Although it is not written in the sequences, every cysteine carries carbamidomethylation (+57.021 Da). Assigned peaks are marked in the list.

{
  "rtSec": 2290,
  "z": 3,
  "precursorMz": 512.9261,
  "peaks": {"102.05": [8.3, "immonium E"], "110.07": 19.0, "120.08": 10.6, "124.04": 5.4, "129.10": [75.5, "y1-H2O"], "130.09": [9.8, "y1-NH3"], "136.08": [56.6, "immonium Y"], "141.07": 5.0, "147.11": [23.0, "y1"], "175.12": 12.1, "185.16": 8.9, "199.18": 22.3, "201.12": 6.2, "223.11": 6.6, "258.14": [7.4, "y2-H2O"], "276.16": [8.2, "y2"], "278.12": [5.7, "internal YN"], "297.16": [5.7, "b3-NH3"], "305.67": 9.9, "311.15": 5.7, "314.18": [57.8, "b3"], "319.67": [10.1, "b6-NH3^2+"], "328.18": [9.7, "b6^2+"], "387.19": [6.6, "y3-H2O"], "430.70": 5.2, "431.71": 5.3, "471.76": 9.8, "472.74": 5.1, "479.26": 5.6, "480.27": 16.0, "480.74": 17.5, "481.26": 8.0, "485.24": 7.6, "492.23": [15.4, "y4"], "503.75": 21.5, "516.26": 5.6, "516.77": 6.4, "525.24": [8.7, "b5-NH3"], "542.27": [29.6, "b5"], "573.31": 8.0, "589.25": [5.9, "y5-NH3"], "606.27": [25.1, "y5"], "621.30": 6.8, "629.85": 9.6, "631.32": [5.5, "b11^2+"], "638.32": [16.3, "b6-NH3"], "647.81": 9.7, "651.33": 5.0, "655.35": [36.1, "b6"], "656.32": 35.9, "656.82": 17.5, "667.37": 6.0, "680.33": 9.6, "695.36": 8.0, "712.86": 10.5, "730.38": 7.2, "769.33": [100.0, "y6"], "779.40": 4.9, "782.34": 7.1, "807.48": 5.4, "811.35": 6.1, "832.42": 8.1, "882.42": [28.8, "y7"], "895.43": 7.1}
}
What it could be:
1) ANKNNLIYNSEEK (prob. 0.99)
Formula: C65H105N19O24
Calculated mass: 1535.7580 Da
Share of listed intensity explained: 58%
Cleavages seen: 8 of 12
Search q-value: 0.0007
Precursor neutral mass: 1535.756 Da
Termini: one end was not made by the enzyme
Stretches of unproven order: A1-K3, S10-E11

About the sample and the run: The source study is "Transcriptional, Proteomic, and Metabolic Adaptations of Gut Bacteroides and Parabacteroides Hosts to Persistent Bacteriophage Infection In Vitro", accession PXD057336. Digestion enzyme: trypsin. Mass spectrometer Orbitrap Exploris 480, fragmentation HCD.